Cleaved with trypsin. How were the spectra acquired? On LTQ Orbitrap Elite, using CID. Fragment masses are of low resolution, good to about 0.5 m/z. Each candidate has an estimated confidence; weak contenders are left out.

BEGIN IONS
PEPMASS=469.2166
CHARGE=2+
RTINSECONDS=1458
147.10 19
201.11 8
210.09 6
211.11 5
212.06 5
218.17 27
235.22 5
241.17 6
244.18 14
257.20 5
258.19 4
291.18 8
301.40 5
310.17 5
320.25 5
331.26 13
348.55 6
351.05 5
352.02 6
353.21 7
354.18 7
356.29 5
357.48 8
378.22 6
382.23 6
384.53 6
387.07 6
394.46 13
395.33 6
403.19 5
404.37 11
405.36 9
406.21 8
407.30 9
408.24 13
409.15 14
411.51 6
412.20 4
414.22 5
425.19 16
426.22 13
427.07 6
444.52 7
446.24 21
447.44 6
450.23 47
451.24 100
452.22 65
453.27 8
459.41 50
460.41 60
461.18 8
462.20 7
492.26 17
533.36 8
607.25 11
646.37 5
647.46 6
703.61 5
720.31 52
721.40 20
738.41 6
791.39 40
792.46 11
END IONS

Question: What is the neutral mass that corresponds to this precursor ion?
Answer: First m/z − 1.00728, then × 2: 936.419 Da.

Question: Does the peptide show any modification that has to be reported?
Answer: No, none.

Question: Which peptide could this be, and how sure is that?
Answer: AQYEDIAQ, 98%

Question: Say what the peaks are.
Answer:
y1	147.10
y2-17	201.11
y2	218.17
y3	331.26
y4	446.24
parent-18(2+)	460.41
b4	492.26
b5	607.25
b6	720.31
b6 13C	721.40
y6	738.41
b7	791.39
b7 13C	792.46

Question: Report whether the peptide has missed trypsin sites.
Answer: No.